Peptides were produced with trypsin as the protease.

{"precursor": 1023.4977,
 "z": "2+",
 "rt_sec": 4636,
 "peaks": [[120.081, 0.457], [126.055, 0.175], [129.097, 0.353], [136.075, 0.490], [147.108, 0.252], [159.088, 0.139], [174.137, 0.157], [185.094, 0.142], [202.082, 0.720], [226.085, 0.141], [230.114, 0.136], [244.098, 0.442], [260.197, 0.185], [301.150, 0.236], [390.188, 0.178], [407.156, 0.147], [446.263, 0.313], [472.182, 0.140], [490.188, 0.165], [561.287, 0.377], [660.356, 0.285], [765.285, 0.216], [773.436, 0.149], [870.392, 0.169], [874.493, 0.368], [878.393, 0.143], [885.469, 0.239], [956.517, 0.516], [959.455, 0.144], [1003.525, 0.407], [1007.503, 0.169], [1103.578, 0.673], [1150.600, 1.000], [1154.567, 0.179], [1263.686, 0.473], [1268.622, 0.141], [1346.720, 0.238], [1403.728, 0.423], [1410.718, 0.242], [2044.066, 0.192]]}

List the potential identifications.
ENYTQM(ox)IFETIVDGEIK (confidence 90%)

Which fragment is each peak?
260.20: y2; 446.26: y4; 561.29: y5; 660.36: y6; 773.44: y7; 874.49: y8; 1003.53: y9; 1150.60: y10; 1263.69: y11; 1410.72: y12; 407.16: b3; 1346.72: y12-CH4SO; 226.09: b2-H2O; 490.19: b4-H2O; 765.29: b6-H2O; 230.11: int. TQ; 120.08: immonium F; 136.08: immonium Y